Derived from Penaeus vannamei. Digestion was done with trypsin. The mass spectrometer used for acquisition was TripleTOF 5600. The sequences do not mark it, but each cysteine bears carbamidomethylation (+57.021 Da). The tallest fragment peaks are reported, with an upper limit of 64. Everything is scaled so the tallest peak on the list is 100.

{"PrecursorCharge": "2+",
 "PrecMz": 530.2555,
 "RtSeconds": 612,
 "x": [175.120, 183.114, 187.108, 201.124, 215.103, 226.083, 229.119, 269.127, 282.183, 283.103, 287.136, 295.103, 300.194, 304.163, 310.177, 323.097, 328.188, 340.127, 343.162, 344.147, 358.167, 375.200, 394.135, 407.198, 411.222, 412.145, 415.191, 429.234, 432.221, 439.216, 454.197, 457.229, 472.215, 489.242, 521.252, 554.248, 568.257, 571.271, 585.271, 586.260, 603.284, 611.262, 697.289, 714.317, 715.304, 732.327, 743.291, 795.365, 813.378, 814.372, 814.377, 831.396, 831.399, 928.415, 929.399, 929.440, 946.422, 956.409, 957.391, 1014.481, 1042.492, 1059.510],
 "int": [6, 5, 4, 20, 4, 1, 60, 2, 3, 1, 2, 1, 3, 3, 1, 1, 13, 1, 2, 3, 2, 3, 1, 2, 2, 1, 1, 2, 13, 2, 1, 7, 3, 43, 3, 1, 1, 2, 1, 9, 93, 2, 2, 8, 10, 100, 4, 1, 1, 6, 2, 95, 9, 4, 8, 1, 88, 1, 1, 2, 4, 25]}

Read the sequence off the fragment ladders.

The precursor appears at m/z 530.2555 with charge 2+; its neutral mass is 1058.496 Da.

With water plus a proton (19.018) as the starting point, the y ladder from the C-terminus reads:
y1 175.120: +156.102 = R
y2 304.163: +129.043 = E
y3 375.200: +71.037 = A
y4 432.221: +57.021 = G
y5 489.242: +57.021 = G
y6 603.284: +114.042 = N
y7 732.327: +129.043 = E
y8 831.396: +99.069 = V
y9 946.422: +115.026 = D
Delta (MH+ - last y): 113.08 = L/I

The b ladder begins at 1.007 (a proton) and is read from the N-terminus:
b2 229.119: +228.112 = a gap that may be D + L/I, or E + V, or M + P (this step gives no order)
b3 328.188: +99.069 = V
b4 457.229: +129.041 = E
b5 571.271: +114.042 = N

IDVENGGAER matches; calculated mass 1058.499 Da. Caveat: nothing in these steps tells L from I.

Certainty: 99%
Annotation:
175.120 y1
187.108 int(DV-28)
201.124 a2
215.103 int(DV)
229.119 b2
287.136 y2-17
300.194 a3
304.163 y2
310.177 b3-18
328.188 b3
343.162 int(VEN)
344.147 int(DVE)
375.200 y3
407.198 y8-18(2+)
415.191 y4-17
429.234 a4
432.221 y4
439.216 b4-18
457.229 b4
472.215 y5-17
489.242 y5
521.252 prec-18(2+)
554.248 b5-17
571.271 b5
585.271 y6-18
586.260 y6-17
603.284 y6
611.262 b6-17
714.317 y7-18
715.304 y7-17
732.327 y7
813.378 y8-18
814.372 y8-17
831.396 y8
928.415 y9-18
929.399 y9-17
946.422 y9
1059.510 prec